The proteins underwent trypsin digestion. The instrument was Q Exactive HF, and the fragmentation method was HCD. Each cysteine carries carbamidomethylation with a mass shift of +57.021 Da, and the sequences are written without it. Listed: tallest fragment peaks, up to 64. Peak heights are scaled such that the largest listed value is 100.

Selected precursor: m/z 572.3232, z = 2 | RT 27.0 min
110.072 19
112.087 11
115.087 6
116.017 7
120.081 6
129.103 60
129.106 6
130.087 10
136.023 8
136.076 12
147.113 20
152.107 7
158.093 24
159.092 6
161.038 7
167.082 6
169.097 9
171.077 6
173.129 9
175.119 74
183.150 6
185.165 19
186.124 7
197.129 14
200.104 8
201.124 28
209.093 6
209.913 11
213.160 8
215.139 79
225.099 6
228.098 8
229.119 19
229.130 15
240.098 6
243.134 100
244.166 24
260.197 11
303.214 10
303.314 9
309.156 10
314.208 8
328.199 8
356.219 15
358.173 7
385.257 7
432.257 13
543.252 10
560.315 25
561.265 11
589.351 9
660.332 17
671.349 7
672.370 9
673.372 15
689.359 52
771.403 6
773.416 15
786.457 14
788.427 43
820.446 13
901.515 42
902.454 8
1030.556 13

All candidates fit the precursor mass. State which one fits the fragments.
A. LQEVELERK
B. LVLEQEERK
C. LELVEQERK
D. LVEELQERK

Final answer: C, LELVEQERK.

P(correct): 99%
Assigned peaks: b2+ at 243.13; a2+ at 215.14; y1-H2O+ at 129.10; y5+ at 689.36; y6+ at 788.43; y7+ at 901.52; int(VE-CO) at 201.12; y4+ at 560.32; y1+ at 147.11; int(VE) at 229.12; int(LV-CO) at 185.17; b3+ at 356.22; y3+ at 432.26; y8+ at 1030.56; immonium R-NH3 at 112.09; y2+ at 303.21; int(EQER) at 543.25; y1-NH3+ at 130.09; int(LV) at 213.16; y5-H2O+ at 671.35; y6-NH3+ at 771.40